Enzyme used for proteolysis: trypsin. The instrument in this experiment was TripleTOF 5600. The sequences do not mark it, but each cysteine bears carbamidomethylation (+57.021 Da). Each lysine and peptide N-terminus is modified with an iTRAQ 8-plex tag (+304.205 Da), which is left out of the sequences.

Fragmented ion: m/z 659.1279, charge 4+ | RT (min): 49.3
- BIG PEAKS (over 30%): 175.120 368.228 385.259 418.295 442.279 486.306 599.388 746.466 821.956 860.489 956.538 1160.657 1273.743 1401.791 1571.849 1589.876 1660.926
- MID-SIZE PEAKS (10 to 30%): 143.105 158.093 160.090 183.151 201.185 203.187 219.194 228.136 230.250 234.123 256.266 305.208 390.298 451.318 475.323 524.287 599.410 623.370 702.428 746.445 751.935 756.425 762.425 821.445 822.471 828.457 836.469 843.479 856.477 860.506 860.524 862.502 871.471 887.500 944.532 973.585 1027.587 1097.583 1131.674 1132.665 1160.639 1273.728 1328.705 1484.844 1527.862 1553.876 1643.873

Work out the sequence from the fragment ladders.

With m/z 659.1279 and charge 4+, the precursor has a neutral mass of 2632.482 Da.

y ladder, starting at 19.018 for water plus a proton, read from the C-terminus:
y1 175.120: +156.102 = R
y3 385.259: +210.139 = tentatively L/I + P, order unknown
y4 486.306: +101.047 = T
y5 599.388: +113.082 = L/I
y6 746.466: +147.078 = F
y7 860.506: +114.040 = N
y8 973.585: +113.079 = L/I
y10 1131.674: +158.089 = tentatively A + S, or G + T, order unknown
Between the last y ion and the whole peptide (MH+): 1501.82 = an open gap

b-ion series, N-terminus onward, starting at 1.007 (a proton):
b1 418.295: +417.288 = L/I with the terminal +304.21
b2 475.323: +57.028 = G
b ion 762.425: +287.102 = an open gap
b ion 1160.657: +398.232 = an open gap
b ion 1273.743: +113.086 = L/I
b ion 1401.791: +128.048 = Q
b ion 1589.876: +188.085 = tentatively S + T, order unknown
b ion 1660.926: +71.050 = A

b 1401.791 plus y 1131.674 differs from the neutral mass plus two protons by 101.03 = T
b 1589.876 plus y 1131.674 differs from the neutral mass plus two protons by 87.05 = S

Putting the steps together: LG{287.102}{398.232}LQTSALNFLT{210.139}R. This is not a full sequence. Each L may be isoleucine.

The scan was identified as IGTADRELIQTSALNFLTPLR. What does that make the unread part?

The gap of 287.102 is TAD, calculated 287.112.
The gap of 398.232 is REL, calculated 398.228.
The gap of 210.139 is PL, calculated 210.137.
Its calculated mass is 2632.486 Da, and the precursor gives 2632.482.

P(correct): 99%
Marked peaks: 158.093: y1-NH3, 175.120: y1, 228.136: internal-LN, 368.228: y3-NH3, 385.259: y3, 390.298: a1, 418.295: b1, 475.323: b2, 486.306: y4, 524.287: b7(2+), 599.388: y5, 746.466: y6, 751.935: b11(2+), 762.425: b5, 821.956: b13-H2O(2+), 843.479: y7-NH3, 860.506: y7, 887.500: b14(2+), 944.532: b15(2+), 956.538: y8-NH3, 973.585: y8, 1027.587: y9-NH3, 1131.674: y10, 1132.665: a8, 1160.657: b8, 1273.743: b9, 1401.791: b10, 1484.844: b11-H2O, 1571.849: b12-H2O, 1589.876: b12, 1643.873: b13-NH3, 1660.926: b13